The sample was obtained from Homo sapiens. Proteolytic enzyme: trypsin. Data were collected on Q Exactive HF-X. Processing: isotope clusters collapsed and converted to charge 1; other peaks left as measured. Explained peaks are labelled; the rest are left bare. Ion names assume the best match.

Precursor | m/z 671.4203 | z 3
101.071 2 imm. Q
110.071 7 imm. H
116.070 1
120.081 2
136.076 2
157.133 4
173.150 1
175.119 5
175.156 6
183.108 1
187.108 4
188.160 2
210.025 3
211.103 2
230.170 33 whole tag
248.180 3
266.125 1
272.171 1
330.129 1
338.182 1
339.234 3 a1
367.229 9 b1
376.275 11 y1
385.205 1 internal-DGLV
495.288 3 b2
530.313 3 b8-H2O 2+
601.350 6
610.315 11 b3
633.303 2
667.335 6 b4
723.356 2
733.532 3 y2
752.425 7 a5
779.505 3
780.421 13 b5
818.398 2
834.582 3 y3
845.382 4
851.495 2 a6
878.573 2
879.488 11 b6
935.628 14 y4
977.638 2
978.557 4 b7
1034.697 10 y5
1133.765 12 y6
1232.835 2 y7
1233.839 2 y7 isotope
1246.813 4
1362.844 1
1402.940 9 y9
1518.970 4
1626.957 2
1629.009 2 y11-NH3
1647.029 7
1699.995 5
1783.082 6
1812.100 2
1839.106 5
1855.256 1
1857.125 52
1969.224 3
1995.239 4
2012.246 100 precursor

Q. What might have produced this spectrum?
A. (+229.16)-HQDGLVVVTTK(+229.16)K(+229.16) (high)